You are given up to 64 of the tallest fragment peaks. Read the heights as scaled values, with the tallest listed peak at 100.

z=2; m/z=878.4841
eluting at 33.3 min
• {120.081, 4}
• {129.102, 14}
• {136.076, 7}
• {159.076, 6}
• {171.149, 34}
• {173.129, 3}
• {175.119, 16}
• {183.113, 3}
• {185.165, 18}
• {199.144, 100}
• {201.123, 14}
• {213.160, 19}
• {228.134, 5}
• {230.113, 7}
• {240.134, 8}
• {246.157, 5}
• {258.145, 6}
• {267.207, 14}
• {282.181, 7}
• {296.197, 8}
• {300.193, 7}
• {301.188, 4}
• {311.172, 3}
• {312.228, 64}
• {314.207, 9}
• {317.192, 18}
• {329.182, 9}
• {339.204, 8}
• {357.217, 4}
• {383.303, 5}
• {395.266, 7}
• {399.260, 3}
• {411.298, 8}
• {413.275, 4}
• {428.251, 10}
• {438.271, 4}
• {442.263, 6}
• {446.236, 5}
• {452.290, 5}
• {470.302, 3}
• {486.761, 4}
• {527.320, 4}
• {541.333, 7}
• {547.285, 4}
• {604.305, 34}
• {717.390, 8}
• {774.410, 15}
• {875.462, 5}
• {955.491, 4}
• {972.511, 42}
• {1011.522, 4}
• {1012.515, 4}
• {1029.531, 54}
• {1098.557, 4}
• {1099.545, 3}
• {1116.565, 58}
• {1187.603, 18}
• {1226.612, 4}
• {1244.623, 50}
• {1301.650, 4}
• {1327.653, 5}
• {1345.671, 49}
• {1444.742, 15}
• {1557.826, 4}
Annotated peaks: 199.144: b2, 312.228: b3, 1116.565: y12, 1029.531: y11, 1244.623: y14, 1345.671: y15, 972.511: y10, 171.149: a2, 604.305: y6, 213.160: internal-VI, 1187.603: y13, 185.165: internal-VI-CO, 317.192: y3, 175.119: y1, 774.410: y8, 1444.742: y16, 201.123: internal-VT, 329.182: internal-VTGA, 314.207: internal-IVT, 240.134: internal-VTG-H2O, 411.298: b4, 296.197: internal-IVT-H2O, 717.390: y7, 230.113: internal-TGA, 159.076: internal-TG, 258.145: internal-VTG, 1327.653: y15-H2O, 383.303: a4, 246.157: y2, 446.236: y4, 875.462: y9, 228.134: internal-GIG, 1098.557: y12-H2O, 413.275: internal-VIVT, 1012.515: y11-NH3, 547.285: y5, 1557.826: y17, 1011.522: y11-H2O, 955.491: y10-NH3, 1226.612: y14-H2O, 486.761: y10++, 173.129: internal-VT-CO, 1099.545: y12-NH3, 183.113: internal-VT-H2O
Best candidate: VVIVTGASGPTGIGTEAAR [confident]
PTMs: none | Calculated monoisotopic mass: 1754.9527 Da | Error: +0.6 ppm | Bonds covered: 17 of 18

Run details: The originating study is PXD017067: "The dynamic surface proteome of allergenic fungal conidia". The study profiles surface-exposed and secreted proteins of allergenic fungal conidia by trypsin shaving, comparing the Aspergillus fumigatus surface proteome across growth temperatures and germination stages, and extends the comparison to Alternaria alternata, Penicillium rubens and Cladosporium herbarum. The sample: organism: Alternaria alternata; material: resting conidia. The enzyme used for digestion was trypsin. Measured on Q Exactive.